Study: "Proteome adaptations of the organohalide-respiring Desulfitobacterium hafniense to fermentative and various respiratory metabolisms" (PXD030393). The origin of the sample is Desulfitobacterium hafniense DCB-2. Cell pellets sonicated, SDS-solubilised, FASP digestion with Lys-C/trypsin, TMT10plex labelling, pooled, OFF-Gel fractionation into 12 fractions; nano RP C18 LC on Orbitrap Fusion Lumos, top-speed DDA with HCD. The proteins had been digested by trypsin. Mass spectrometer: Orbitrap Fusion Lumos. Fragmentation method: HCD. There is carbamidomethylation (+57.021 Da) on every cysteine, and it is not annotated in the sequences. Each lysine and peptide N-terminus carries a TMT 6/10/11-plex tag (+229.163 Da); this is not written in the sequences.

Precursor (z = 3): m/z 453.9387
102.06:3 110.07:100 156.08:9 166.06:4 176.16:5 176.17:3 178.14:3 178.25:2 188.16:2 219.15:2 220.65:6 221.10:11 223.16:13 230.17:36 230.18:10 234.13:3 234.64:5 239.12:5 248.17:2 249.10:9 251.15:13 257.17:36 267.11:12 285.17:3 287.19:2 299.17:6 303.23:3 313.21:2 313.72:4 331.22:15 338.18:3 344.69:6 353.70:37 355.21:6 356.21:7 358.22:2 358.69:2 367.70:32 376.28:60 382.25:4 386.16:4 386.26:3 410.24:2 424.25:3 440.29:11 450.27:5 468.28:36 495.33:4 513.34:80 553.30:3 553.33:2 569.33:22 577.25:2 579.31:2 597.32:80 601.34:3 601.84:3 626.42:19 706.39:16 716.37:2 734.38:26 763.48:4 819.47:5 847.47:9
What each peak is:
376.28 → y1
513.34 → y2
257.17 → y2++
626.42 → y3
313.72 → y3++
763.48 → y4
382.25 → y4++
331.22 → b1
468.28 → b2
234.64 → b2++
597.32 → b3
299.17 → b3++
734.38 → b4
367.70 → b4++
847.47 → b5
495.33 → y2-H2O
450.27 → b2-H2O
579.31 → b3-H2O
716.37 → b4-H2O
358.69 → b4-H2O++
303.23 → a1
440.29 → a2
569.33 → a3
706.39 → a4
819.47 → a5
223.16 → int HL-CO
239.12 → int HE-CO
249.10 → int HE-H2O
251.15 → int HL
267.11 → int HE
102.06 → imm E
110.07 → imm H
230.17 → cleaved tag
Suggested sequence: THEHLHK, probability 0.99
Modified residues: only the fixed ones | Error: +8.7 ppm | Intensity explained: 81% | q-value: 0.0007 | Protein match: Transcriptional regulator, MarR family (Dhaf_2461, B8FU75) | Protein positions: 105-111